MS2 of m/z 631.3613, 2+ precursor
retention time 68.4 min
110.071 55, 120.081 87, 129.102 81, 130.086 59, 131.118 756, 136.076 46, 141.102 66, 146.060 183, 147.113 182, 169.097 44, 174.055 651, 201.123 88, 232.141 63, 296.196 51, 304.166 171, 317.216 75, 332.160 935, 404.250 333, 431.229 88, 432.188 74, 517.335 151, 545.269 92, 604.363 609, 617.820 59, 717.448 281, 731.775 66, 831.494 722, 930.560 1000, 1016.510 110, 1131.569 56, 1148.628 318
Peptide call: IW[Dioxidation]VNISLSGIK
Conf.: probable
Next best: none close
Mods: dioxidation on W2 | Chemical formula: C58H96N14O17 | Calculated monoisotopic mass: 1260.7078 Da | Precursor error: +0.2 ppm | Matched intensity: 70% | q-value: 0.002 | Species: Mus musculus | Order not fixed by the main ion series: G9-I10
Labelled peaks: 129.102 y1-18, 130.086 y1-17, 147.113 y1, 201.123 int(IS), 304.166 a2, 317.216 y3, 332.160 b2, 404.250 y4, 431.229 b3, 432.188 int(W[Dioxidation]VN), 517.335 y5, 545.269 b4, 604.363 y6, 717.448 y7, 831.494 y8, 930.560 y9, 1148.628 y10

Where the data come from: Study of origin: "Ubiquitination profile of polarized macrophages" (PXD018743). Source species: Mus musculus. The sample: material: macrophages; treatment: interleukin-4; extract: K-ε-GG ubiquitin remnant peptide enrichment. Digestion enzyme: trypsin. Setup: Q Exactive, HCD.